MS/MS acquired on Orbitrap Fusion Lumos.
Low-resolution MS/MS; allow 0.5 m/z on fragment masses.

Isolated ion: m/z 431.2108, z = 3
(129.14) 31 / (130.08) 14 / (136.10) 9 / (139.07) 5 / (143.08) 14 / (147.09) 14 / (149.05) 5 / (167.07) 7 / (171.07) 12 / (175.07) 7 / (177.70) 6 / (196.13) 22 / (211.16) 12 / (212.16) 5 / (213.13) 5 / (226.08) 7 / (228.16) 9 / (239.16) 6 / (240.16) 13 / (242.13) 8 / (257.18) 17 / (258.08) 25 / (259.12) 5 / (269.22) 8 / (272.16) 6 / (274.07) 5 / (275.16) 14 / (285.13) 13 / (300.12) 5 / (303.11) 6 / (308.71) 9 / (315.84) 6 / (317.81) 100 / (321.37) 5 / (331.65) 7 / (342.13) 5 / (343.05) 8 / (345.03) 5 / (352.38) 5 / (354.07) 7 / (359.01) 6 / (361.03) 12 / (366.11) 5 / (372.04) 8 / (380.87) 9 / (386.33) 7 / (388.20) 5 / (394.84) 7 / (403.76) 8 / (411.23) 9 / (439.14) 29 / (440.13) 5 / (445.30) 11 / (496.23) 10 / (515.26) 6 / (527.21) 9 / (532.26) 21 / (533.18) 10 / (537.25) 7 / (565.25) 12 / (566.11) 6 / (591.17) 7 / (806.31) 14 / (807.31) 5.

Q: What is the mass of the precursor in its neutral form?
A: It comes to 1290.611 Da, via (m/z − 1.00728) × 3.

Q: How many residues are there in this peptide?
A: The peptide has 13 residues.

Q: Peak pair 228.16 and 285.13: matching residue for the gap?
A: The observed gap, 56.97, agrees with the residue mass of glycine (G), 57.02.

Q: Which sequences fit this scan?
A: ARGPGGS(+79.97)PSGLQK (99%)

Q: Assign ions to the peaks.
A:
y1-18 129.14
b5 439.14
y2-17 258.08
y5 532.26
a3 or y2-18 257.18
y1 147.09
y2 275.16
b3^2+ 143.08
b3 285.13
b7-98 565.25
b2-17 or b5-18^2+ 211.16
y4 445.30
y5 M+1 533.18
b6 496.23
b2 228.16
b8^2+ 380.87
a5 411.23
b10-98^2+ 403.76
b8-98^2+ 331.65
b7-98 M+1 566.11
y5-17 515.26
y3 388.20
b5 M+1 440.13